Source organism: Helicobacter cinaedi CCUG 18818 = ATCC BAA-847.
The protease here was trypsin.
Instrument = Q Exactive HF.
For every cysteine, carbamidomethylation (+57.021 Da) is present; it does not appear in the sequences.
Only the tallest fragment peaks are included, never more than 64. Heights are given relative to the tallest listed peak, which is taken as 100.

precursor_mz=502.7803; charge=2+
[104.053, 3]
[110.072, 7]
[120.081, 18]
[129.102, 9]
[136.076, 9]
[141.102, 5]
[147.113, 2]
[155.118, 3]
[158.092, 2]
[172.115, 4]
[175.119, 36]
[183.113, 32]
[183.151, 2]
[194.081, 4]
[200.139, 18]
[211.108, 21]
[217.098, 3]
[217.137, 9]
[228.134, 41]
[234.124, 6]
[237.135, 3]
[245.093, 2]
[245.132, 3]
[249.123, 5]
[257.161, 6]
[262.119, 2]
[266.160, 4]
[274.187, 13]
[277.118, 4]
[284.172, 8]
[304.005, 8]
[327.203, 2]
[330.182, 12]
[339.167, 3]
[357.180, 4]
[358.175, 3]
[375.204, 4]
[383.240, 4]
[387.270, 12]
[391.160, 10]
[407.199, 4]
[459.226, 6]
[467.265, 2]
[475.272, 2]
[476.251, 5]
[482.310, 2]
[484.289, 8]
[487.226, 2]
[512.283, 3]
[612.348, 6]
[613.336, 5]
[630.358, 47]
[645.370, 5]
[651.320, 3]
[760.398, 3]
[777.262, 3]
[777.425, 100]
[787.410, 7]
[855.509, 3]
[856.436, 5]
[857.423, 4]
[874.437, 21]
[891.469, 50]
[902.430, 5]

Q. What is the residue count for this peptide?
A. A total of 8 residues.

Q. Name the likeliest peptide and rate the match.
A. LNFENLVR
Confidence: 99%

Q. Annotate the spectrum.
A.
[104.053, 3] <n/a>
[110.072, 7] <n/a>
[120.081, 18] <imm. F>
[129.102, 9] <n/a>
[136.076, 9] <n/a>
[141.102, 5] <n/a>
[147.113, 2] <n/a>
[155.118, 3] <n/a>
[158.092, 2] <y1-NH3>
[172.115, 4] <n/a>
[175.119, 36] <y1>
[183.113, 32] <n/a>
[183.151, 2] <n/a>
[194.081, 4] <n/a>
[200.139, 18] <a2>
[211.108, 21] <b2-NH3>
[217.098, 3] <n/a>
[217.137, 9] <n/a>
[228.134, 41] <b2>
[234.124, 6] <internal NF-CO>
[237.135, 3] <n/a>
[245.093, 2] <n/a>
[245.132, 3] <n/a>
[249.123, 5] <internal FE-CO>
[257.161, 6] <y2-NH3>
[262.119, 2] <internal NF>
[266.160, 4] <n/a>
[274.187, 13] <y2>
[277.118, 4] <internal FE>
[284.172, 8] <n/a>
[304.005, 8] <n/a>
[327.203, 2] <internal NLV>
[330.182, 12] <n/a>
[339.167, 3] <n/a>
[357.180, 4] <n/a>
[358.175, 3] <b3-NH3>
[375.204, 4] <b3>
[383.240, 4] <n/a>
[387.270, 12] <y3>
[391.160, 10] <internal NFE>
[407.199, 4] <n/a>
[459.226, 6] <n/a>
[467.265, 2] <n/a>
[475.272, 2] <n/a>
[476.251, 5] <n/a>
[482.310, 2] <n/a>
[484.289, 8] <y4-NH3>
[487.226, 2] <n/a>
[512.283, 3] <n/a>
[612.348, 6] <y5-H2O>
[613.336, 5] <y5-NH3>
[630.358, 47] <y5>
[645.370, 5] <n/a>
[651.320, 3] <n/a>
[760.398, 3] <y6-NH3>
[777.262, 3] <n/a>
[777.425, 100] <y6>
[787.410, 7] <n/a>
[855.509, 3] <n/a>
[856.436, 5] <n/a>
[857.423, 4] <n/a>
[874.437, 21] <y7-NH3>
[891.469, 50] <y7>
[902.430, 5] <n/a>

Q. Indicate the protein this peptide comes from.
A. 3,4-dihydroxy-2-butanone 4-phosphate synthase (ribB, A0AAI8MLT9), residues 201 to 208.

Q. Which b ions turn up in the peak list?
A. b2 and b3.